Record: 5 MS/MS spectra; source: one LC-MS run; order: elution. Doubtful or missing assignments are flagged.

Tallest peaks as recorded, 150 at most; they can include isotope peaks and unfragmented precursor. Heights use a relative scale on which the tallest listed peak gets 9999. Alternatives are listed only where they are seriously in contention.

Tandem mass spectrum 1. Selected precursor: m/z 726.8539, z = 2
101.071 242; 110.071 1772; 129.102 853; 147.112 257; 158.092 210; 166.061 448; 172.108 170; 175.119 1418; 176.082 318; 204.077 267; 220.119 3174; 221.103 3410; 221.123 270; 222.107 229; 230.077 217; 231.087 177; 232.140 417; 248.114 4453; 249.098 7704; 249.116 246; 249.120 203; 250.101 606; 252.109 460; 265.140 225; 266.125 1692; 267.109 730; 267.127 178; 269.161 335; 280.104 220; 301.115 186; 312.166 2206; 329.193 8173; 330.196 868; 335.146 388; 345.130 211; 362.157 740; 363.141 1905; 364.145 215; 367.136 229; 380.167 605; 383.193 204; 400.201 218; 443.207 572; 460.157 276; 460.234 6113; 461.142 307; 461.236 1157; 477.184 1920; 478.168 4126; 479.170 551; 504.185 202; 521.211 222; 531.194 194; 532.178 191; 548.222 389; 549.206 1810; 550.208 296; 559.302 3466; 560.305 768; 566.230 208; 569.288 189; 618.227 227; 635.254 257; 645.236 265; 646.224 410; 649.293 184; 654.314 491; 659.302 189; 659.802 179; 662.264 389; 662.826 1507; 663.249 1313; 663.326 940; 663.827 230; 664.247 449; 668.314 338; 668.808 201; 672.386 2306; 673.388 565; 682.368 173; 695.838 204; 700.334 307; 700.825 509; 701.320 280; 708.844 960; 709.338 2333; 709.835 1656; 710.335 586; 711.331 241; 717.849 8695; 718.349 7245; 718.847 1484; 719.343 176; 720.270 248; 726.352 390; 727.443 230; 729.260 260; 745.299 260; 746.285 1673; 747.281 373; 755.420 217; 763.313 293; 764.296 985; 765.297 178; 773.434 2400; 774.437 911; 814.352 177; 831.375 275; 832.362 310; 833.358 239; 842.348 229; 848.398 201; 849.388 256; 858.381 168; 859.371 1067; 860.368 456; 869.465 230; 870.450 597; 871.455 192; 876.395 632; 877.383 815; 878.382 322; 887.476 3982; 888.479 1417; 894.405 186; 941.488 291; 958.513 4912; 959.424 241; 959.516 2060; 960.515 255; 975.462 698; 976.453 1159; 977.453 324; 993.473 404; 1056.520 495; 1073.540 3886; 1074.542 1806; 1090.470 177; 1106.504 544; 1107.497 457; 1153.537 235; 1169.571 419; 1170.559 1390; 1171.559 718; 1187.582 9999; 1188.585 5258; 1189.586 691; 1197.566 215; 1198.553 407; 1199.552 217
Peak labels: none
Best hit: none found

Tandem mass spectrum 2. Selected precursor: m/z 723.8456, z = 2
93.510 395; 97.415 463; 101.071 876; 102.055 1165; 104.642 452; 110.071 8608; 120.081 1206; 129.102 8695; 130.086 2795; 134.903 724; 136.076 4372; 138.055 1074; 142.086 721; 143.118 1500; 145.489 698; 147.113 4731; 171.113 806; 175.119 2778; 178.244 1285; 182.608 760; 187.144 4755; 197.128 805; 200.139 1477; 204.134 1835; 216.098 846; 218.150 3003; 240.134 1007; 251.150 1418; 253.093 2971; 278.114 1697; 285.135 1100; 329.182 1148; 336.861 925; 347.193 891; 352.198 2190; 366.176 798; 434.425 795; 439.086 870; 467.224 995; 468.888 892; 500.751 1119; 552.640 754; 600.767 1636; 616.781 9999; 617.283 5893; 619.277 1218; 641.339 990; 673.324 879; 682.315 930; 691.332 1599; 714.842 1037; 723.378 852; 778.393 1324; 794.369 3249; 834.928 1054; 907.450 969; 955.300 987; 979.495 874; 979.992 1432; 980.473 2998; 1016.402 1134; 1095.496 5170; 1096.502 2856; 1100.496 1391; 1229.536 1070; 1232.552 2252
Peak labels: 147.11 y1 +K | 218.15 y2 +A | 347.19 y3 +E | 794.37 y8 | 980.47 y9 +K(+58.01) | 1095.50 y10 +D | 1232.55 y11 +H | 616.78 y11 2+ | 673.32 y12 2+ +L | 352.20 b3 +TLH | 467.22 b4 +D | 1100.50 b10 | 1229.54 b11 +E | 129.10 y1-H2O | 130.09 y1-NH3 | 200.14 y2-H2O | 329.18 y3-H2O | 197.13 b2-H2O | 187.14 a2 | 714.84 parent-H2O 2+ | 251.15 internal-LH | 253.09 internal-HD | 366.18 internal-LHD | 102.06 Imm-E | 110.07 Imm-H | 120.08 Imm-F | 617.28 y11 2+ M+1 | 1096.50 y10 M+1
Best hit: TLHDK(+58.01)GFGGEEAK
Estimated probability: 75%
Lower-ranked matches: something else [25%]

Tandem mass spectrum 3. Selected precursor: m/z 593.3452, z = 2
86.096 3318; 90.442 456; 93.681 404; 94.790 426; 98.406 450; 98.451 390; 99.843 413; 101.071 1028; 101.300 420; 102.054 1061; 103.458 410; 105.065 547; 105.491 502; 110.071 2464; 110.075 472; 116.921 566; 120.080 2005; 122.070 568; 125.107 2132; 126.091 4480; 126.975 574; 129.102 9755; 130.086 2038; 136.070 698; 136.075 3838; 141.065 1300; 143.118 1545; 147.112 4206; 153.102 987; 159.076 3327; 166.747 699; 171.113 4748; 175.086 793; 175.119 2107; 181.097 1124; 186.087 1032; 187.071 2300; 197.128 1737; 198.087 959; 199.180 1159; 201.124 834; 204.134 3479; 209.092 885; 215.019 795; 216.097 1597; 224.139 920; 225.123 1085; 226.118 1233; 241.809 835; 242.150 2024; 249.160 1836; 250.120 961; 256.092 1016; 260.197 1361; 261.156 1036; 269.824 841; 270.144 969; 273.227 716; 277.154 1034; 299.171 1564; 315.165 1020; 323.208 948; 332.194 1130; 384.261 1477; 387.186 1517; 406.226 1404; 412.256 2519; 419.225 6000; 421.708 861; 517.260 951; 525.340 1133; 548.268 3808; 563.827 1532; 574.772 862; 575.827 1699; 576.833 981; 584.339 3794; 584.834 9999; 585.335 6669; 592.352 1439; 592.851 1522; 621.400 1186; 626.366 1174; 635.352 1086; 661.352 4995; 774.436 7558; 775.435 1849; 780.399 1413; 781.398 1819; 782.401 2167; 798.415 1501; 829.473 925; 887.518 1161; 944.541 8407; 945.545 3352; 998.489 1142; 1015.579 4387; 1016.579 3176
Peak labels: 147.11 y1 +K | 204.13 y2 +G | 332.19 y3 +Q | 419.23 y4 +S | 548.27 y5 +E | 661.35 y6 +L | 774.44 y7 +I | 887.52 y8 +I | 944.54 y9 +G | 1015.58 y10 +A | 171.11 b1 +(+42.01)-K | 242.15 b2 +A | 299.17 b3 +G | 412.26 b4 +I | 525.34 b5 +I | 129.10 y1-H2O | 130.09 y1-NH3 | 315.17 y3-NH3 | 224.14 b2-H2O | 225.12 b2-NH3 | 621.40 b6-NH3 | 143.12 a1 | 384.26 a4 | 584.34 parent-H2O 2+ | 584.83 parent-NH3 2+ | 186.09 internal-QG | 198.09 internal-SQ-H2O | 216.10 internal-SQ | 86.10 Imm-L/I | 101.07 Imm-Q | 102.05 Imm-E | 585.34 parent-NH3 2+ M+1 | 775.44 y7 M+1 | 945.55 y9 M+1 | 1016.58 y10 M+1
Best hit: (+42.01)-KAGIILESQGK
Estimated probability: 90%
Lower-ranked matches: none
Precursor error: -0.5 ppm
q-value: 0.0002
Order not fixed by the main ion series: none

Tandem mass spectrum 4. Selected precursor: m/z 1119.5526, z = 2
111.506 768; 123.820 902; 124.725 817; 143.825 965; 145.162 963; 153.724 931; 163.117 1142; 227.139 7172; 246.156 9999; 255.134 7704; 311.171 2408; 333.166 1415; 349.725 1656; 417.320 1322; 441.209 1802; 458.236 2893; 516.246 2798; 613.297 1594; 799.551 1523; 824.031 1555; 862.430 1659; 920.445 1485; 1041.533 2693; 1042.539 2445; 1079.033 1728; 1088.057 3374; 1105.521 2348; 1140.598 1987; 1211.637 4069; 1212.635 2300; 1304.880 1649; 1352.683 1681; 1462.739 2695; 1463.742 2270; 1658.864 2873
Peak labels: 246.16 y2 +AR | 458.24 y4 +PD | 1105.52 y10 | 255.13 b2 +(+26.02)-DI | 516.25 b4 +FN | 613.30 b5 +P | 441.21 y4-NH3 | 1041.53 y10-CH4SO | 1140.60 y11-CH4SO | 1211.64 y12-CH4SO | 1462.74 y14-CH4SO | 1658.86 y16-CH4SO | 227.14 a2 | 311.17 internal-NPV | 1042.54 y10-CH4SO M+1 | 1212.64 y12-CH4SO M+1 | 1463.74 y14-CH4SO M+1
Best hit: (+26.02)-DIFNPVNHAVTSQM(+15.99)IAPDAR
Estimated probability: 35%
Lower-ranked matches: something else [65%]

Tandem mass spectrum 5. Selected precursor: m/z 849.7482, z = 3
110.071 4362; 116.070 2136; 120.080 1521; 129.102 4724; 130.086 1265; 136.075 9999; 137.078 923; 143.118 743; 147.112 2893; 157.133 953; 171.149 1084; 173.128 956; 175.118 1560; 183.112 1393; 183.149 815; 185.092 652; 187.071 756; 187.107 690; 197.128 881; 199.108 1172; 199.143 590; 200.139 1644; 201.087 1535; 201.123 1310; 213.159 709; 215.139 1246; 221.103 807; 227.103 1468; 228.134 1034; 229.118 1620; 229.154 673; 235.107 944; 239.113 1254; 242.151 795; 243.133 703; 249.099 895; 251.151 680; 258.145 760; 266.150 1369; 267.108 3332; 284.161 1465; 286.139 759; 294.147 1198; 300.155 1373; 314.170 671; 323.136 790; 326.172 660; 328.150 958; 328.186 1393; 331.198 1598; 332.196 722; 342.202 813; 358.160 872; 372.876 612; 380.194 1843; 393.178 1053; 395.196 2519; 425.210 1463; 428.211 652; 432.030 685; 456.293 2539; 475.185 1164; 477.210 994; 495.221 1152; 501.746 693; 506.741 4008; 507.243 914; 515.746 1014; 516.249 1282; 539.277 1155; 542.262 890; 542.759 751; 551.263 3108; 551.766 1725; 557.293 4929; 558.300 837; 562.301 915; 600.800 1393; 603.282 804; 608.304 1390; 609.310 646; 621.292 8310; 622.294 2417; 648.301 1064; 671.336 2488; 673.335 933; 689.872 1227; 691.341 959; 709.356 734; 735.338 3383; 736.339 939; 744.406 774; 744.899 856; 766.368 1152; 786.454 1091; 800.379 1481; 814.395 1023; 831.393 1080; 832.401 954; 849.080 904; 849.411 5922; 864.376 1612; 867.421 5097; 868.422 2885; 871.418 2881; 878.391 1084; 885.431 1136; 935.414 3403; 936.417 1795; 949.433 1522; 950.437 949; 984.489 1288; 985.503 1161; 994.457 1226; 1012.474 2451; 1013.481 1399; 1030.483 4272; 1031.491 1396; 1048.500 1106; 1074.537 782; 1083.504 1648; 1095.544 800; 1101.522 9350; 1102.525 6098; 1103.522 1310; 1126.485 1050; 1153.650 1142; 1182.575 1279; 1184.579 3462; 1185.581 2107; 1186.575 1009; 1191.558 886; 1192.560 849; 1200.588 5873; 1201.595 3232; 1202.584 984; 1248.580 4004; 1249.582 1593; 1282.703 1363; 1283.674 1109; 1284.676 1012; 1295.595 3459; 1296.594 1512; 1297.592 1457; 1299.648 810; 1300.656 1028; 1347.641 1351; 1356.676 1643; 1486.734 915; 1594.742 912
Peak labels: 147.11 y1 +K | 267.11 b2 +EH | 380.19 b3 +I | 495.22 b4 +D | 608.30 b5 +L | 709.36 b6 +T | 766.37 b7 +G | 867.42 b8 +T | 1030.48 b9 +Y | 515.75 b9 2+ | 1101.52 b10 +A | 551.26 b10 2+ | 1200.59 b11 +V | 600.80 b11 2+ | 1299.65 b12 +V | 1356.68 b13 +G | 129.10 y1-H2O | 130.09 y1-NH3 | 294.15 y5-H2O 2+ | 249.10 b2-H2O | 477.21 b4-H2O | 691.34 b6-H2O | 425.21 b8-H2O 2+ | 1012.47 b9-H2O | 506.74 b9-H2O 2+ | 1083.50 b10-H2O | 542.26 b10-H2O 2+ | 1182.58 b11-H2O | 1191.56 b22-H2O 2+ | 239.11 a2 | 849.41 parent 3+ | 171.15 internal-VV-CO | 187.07 internal-GE | 197.13 internal-LT-H2O | 199.11 internal-PE-CO | 199.14 internal-VV | 201.12 internal-ID-CO | 213.16 internal-IV | 215.14 internal-LT | 227.10 internal-PE | 229.12 internal-ID | 235.11 internal-YA | 243.13 internal-EI | 251.15 internal-HI | 286.14 internal-VGE | 300.16 internal-GEI | 328.15 internal-PET | 342.20 internal-IDL | 393.18 internal-GTYA | 110.07 Imm-H | 136.08 Imm-Y | 137.08 Imm-Y M+1 | 507.24 b9-H2O 2+ M+1 | 516.25 b9 2+ M+1 | 542.76 b10-H2O 2+ M+1 | 551.77 b10 2+ M+1 | 609.31 b5 M+1 | 868.42 b8 M+1 | 1013.48 b9-H2O M+1 | 1031.49 b9 M+1 | 1102.53 b10 M+1 | 1103.52 b10 M+2 | 1201.60 b11 M+1 | 1300.66 b12 M+1
Best hit: EHIDLTGTYAVVGEIVEN(+0.98)PETMK picked at isotope +1
Estimated probability: 80%
Lower-ranked matches: EHIDLTGTYAVVGEIVENPETMK picked at isotope +2 [10%]
The 1 Da shift has two readings: isotope or deamidation.

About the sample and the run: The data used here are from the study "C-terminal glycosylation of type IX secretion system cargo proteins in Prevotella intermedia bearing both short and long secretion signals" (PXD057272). Sample origin: Prevotella intermedia ATCC 25611 = DSM 20706. Anaerobic culture 24 h; membrane, vesicle and culture fluid fractions; partial TFMS deglycosylation; SDS-PAGE into 12 gel segments, in-gel trypsin digestion; nanoLC-MS/MS on Orbitrap Fusion Lumos with FAIMS (-25/-45 V), HCD and targeted CID. The sample: strain: ATCC 25611; medium: brain-heart infusion and tryptic soy broth with hemin, vitamin K and cysteine; time: 24 h growth. Digestion of the proteins employed trypsin. Instrument: Orbitrap Fusion Lumos.